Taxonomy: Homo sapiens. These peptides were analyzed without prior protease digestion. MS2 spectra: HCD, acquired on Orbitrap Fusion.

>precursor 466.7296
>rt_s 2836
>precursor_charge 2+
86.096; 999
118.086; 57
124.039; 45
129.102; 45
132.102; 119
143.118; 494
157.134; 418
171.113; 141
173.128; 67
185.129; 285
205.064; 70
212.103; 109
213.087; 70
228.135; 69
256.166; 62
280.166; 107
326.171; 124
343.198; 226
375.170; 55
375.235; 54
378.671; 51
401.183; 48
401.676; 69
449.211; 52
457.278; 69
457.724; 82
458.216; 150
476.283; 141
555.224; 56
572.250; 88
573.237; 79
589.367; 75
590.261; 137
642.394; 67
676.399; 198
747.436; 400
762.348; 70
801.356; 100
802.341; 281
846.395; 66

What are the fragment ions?
132.102 y1 +L | 343.198 y3 +PN | 762.348 y7 | 171.113 b2 +GI | 228.135 b3 +G | 375.170 b4 +M[Oxidation] | 590.261 b6 +TN | 801.356 b8 +PN | 326.171 y3-NH3 | 572.250 b6-H2O | 573.237 b6-NH3 | 143.118 a2 | 457.724 precursor-H2O++ | 458.216 precursor-NH3++ | 205.064 int GM[Oxidation] | 212.103 int NP | 86.096 Imm-L/I

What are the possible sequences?
GIGM[Oxidation]TNPNL, secure

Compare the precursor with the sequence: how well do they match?
That is an error of +1.4 ppm, since the calculated m/z is 466.7289.